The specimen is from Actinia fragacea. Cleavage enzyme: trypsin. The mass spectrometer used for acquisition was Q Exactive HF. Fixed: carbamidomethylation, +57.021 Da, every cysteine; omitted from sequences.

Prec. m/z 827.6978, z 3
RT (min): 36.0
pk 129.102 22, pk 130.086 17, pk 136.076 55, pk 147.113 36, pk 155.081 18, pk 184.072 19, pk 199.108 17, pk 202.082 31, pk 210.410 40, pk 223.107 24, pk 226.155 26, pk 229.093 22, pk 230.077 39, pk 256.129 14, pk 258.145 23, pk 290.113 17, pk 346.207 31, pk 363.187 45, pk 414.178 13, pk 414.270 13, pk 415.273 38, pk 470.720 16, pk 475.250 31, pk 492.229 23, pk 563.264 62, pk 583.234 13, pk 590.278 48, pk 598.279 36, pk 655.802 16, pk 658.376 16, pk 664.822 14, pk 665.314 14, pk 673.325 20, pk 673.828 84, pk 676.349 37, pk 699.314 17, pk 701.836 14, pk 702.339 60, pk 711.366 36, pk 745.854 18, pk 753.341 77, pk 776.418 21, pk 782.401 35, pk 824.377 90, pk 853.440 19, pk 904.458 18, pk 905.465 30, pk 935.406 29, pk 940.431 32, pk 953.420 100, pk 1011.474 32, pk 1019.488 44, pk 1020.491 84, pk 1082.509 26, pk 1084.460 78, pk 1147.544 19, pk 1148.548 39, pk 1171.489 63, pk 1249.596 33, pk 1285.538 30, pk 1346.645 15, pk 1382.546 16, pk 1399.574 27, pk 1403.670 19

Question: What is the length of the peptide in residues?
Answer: Its length is 22 residues.

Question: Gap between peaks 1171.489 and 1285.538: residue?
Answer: For a gap of 114.049, the match is asparagine (N), with residue mass 114.043.

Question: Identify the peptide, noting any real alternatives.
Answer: NDPKNEEIAANNSMEAYDEAQK
Conf.: high, 99%

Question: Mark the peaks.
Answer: 147.113 [y1], 346.207 [y3], 475.250 [y4], 590.278 [y5], 753.341 [y6], 824.377 [y7], 953.420 [y8], 1084.460 [y9], 1171.489 [y10], 1285.538 [y11], 1399.574 [y12], 230.077 [b2], 414.178 [b7^2+], 940.431 [b8], 470.720 [b8^2+], 1011.474 [b9], 1082.509 [b10], 655.802 [b12^2+], 699.314 [b13^2+], 129.102 [y1-H2O], 130.086 [y1-NH3], 258.145 [y2-NH3], 935.406 [y8-H2O], 1382.546 [y12-NH3], 202.082 [a2], 226.155 [int. PK], 229.093 [int. NN], 598.279 [int. PKNEE], 711.366 [int. PKNEEI], 136.076 [Imm-Y]

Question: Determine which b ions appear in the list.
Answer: b2, b7, b8, b9, b10, b12 and b13.

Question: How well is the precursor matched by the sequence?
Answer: From the calculated m/z, 827.6993, an error of -1.8 ppm follows.

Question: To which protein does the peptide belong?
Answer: 14-3-3-like protein (LOC116304787, A0A6P8IWK4, Actinia tenebrosa), residues 139 to 160.

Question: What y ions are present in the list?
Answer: y1, y3, y4, y5, y6, y7, y8, y9, y10, y11 and y12.